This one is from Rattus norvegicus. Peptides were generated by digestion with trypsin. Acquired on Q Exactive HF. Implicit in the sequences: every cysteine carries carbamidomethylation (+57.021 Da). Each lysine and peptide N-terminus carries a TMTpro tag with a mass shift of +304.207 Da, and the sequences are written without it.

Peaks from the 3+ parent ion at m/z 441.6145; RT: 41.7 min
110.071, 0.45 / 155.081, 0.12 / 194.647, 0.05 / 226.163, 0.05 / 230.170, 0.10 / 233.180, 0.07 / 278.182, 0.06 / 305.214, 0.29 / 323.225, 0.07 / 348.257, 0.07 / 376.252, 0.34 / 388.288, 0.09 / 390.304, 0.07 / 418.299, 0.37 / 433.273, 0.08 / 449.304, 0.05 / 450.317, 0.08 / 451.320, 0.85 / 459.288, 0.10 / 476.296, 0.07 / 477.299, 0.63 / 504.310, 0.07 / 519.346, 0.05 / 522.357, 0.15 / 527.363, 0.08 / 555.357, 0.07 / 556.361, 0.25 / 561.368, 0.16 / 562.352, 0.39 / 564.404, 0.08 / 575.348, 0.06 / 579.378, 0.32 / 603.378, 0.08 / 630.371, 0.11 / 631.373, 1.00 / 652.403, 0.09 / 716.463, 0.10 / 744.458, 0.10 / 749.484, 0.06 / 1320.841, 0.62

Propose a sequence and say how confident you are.
ATPGLQK, probability 0.99

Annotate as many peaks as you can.
b4 (631.373) | y1 (451.320) | b2 (477.299) | y2-17 (562.352) | b1 (376.252) | y2 (579.378) | whole tag (305.214) | y2-18 (561.368) | internal-PG (155.081) | b2-18 (459.288) | a5 (716.463) | b5 (744.458) | a4 (603.378) | a1 (348.257) | y4 (749.484) | a2 (449.304) | y1^2 (226.163)

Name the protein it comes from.
Nuclear pore complex protein (Nup107, A0ABK0KZR7), residues 237 to 243.

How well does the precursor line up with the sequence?
+0.1 ppm, based on a calculated m/z of 441.6144.

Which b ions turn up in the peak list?
b1, b2, b4 and b5.